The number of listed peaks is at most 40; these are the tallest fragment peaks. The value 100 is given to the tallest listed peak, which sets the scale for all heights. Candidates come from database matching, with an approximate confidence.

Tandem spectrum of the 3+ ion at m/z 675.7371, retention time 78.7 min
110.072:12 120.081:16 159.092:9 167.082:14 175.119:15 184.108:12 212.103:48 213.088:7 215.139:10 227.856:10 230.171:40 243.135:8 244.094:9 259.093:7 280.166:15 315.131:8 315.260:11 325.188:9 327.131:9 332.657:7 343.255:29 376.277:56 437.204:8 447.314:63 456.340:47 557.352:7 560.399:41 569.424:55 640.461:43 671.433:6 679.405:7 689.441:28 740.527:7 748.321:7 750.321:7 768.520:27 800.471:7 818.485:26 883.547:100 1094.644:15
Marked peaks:
376.277 y1 +K(+229.16)
447.314 y2 +A
560.399 y3 +L
689.441 y4 +E
818.485 y5 +E
343.255 b1 +(+229.16)-I
456.340 b2 +L
569.424 b3 +I
640.461 b4 +A
768.520 b5 +Q
883.547 b6 +D
1094.644 b8 +PN
671.433 y4-H2O
800.471 y5-H2O
315.260 a1
740.527 a5
184.108 PN-CO internal
212.103 PN internal
213.088 DP internal
215.139 LE-CO internal
243.135 LE internal
244.094 QD internal
259.093 EE internal
315.131 AQD internal
325.188 PNL internal
327.131 DPN internal
230.171 tag ion
Suggested sequence: (+229.16)-ILIAQDPNLEELAK(+229.16) (prob. 0.99)
Mods: a TMT 6/10/11-plex tag on the N-terminus and a TMT 6/10/11-plex tag on K14 | Molecular formula: C86[13C]8H159N19[15N]2O27 | Precursor mass error: -1.4 ppm | Share of listed intensity explained: 85% | Bond coverage: 12 of 13 | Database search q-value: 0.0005 | Protein: GH23390p (Dmel\CG6028, Q95SI7) | Taxon: Drosophila melanogaster | Residues the ladder does not order: P7-N8

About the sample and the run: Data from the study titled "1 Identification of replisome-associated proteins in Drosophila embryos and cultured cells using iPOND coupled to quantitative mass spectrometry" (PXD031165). Sample species: Drosophila melanogaster. Experimental condition: extract: iPOND streptavidin pull-down of EdU-labelled nascent chromatin; multiplexed conditions: EdU pulse and thymidine chase replicates. The protease here was trypsin. Fragmentation: HCD.